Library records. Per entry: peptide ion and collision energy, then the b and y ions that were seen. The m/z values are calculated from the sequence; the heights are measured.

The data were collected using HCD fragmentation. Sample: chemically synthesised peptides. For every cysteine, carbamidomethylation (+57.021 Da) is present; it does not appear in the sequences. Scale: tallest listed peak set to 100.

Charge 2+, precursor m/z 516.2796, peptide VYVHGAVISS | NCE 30
ion 106.050: 26 y(1)+
ion 193.082: 80 y(2)+
ion 263.139: 5 b(2)+
ion 306.166: 3 y(3)+
ion 363.700: 3 b(7)++
ion 420.242: 2 b(8)++
ion 463.758: 6 b(9)++
ion 499.266: 12 b(4)+
ion 556.288: 7 b(5)+
ion 627.325: 44 b(6)+
ion 726.393: 100 b(7)+
ion 769.420: 2 y(8)+
ion 839.477: 44 b(8)+
ion 926.509: 6 b(9)+

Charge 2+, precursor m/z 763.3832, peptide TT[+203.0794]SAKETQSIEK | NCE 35
ion 147.113: 47 y(1)+
ion 276.155: 49 y(2)+
ion 389.239: 19 y(3)+
ion 476.271: 28 y(4)+
ion 481.761: 15 y(8)++
ion 560.796: 64 y(10)++
ion 604.330: 29 y(5)+
ion 705.378: 95 y(6)+
ion 834.420: 100 y(7)+
ion 962.515: 74 y(8)+
ion 1033.552: 30 y(9)+
ion 1120.584: 67 y(10)+

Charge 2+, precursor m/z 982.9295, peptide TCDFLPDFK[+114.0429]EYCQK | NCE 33
ion 147.113: 2 y(1)+
ion 262.086: 29 b(2)+
ion 275.171: 3 y(2)+
ion 377.113: 93 b(3)+
ion 435.202: 13 y(3)+
ion 524.181: 29 b(4)+
ion 598.265: 22 y(4)+
ion 637.265: 6 b(5)+
ion 664.801: 13 y(9)++
ion 721.343: 2 y(10)++
ion 727.308: 19 y(5)+
ion 969.446: 11 y(6)+
ion 1116.514: 18 y(7)+
ion 1231.541: 8 y(8)+
ion 1328.594: 100 y(9)+
ion 1441.678: 9 y(10)+
ion 1588.746: 2 y(11)+
ion 1703.773: 3 y(12)+